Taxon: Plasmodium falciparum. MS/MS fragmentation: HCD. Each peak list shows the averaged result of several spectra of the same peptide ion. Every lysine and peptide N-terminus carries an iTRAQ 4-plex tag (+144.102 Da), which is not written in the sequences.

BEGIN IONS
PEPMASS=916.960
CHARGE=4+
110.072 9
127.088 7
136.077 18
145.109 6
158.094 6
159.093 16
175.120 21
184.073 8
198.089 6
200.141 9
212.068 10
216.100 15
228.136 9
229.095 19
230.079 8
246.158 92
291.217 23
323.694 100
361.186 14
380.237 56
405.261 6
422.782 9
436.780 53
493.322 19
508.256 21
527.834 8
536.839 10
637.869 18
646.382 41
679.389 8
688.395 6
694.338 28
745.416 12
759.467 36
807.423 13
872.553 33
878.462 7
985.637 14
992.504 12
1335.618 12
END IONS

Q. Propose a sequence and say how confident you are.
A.
1. KNDIIISSDTNIGNTNNNINNDNALWFDAR - almost certain, 99%

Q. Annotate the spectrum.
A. 175.120 [y1] | 246.158 [y2] | 361.186 [y3] | 508.256 [y4] | 694.338 [y5] | 807.423 [y6] | 878.462 [y7] | 992.504 [y8] | 1335.618 [y11] | 646.382 [b3] | 323.694 [b3^2] | 759.467 [b4] | 380.237 [b4^2] | 872.553 [b5] | 436.780 [b5^2] | 985.637 [b6] | 493.322 [b6^2] | 536.839 [b7^2] | 637.869 [b9^2] | 688.395 [b10^2] | 745.416 [b11^2] | 158.094 [y1-17] | 527.834 [b7-18^2] | 679.389 [b10-18^2] | 198.089 [TN-18 internal] | 200.141 [NI-28 internal] | 216.100 [TN internal] | 228.136 [NI internal] | 229.095 [NN internal] | 230.079 [ND internal] | 159.093 [imm W] | 145.109 [intact tag]

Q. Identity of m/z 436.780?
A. The peak at m/z 436.780 is b5^2: the first 5 residues (KNDII), charge 2+.

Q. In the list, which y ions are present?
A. y1, y2, y3, y4, y5, y6, y7, y8 and y11.